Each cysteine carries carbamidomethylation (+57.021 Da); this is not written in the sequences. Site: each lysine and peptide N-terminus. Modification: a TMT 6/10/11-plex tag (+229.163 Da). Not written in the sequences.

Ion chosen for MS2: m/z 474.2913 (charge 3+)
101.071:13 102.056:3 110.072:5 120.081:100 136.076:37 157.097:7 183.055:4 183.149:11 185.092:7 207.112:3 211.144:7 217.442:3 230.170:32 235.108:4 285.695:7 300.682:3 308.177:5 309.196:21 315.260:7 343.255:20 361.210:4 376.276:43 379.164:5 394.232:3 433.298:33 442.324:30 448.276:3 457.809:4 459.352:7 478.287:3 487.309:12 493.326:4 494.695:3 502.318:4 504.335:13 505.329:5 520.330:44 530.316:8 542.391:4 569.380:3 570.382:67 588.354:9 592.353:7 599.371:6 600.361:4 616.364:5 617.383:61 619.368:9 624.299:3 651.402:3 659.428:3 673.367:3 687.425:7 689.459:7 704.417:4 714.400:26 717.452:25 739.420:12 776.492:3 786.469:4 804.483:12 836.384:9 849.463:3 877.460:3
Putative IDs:
1. IVQFSPSGK 99%
Elemental formula: C60[13C]8H111N13[15N]2O17 | Error: +2.1 ppm | Share of listed intensity explained: 69% | Bonds covered: 8 of 8 | Source protein: Peptidylglycine alpha-amidating monooxygenase (Pam, P14925) | Position in protein: 659-667 | Stretches of unproven order: none
Peak assignments: 376.276 y1; 433.298 y2; 520.330 y3; 617.383 y4; 309.196 y4^2; 704.417 y5; 343.255 b1; 442.324 b2; 570.382 b3; 717.452 b4; 804.483 b5; 502.318 y3-18; 599.371 y4-18; 600.361 y4-17; 300.682 y4-17^2; 786.469 b5-18; 315.260 a1; 542.391 a3; 689.459 a4; 776.492 a5; 157.097 internal SP-28; 185.092 internal SP; 207.112 internal FS-28; 235.108 internal FS; 101.071 imm Q; 120.081 imm F; 230.170 intact tag

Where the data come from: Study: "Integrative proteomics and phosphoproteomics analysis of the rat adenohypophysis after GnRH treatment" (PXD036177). The sample derives from Rattus norvegicus. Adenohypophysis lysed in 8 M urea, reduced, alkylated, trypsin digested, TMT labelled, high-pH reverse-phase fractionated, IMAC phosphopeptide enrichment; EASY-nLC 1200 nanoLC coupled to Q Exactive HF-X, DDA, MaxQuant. Sample conditions: material: adenohypophysis; multiplexed conditions: negative control and GnRH (gonadorelin) treated. Proteins were proteolysed with trypsin. The method of fragmentation was HCD.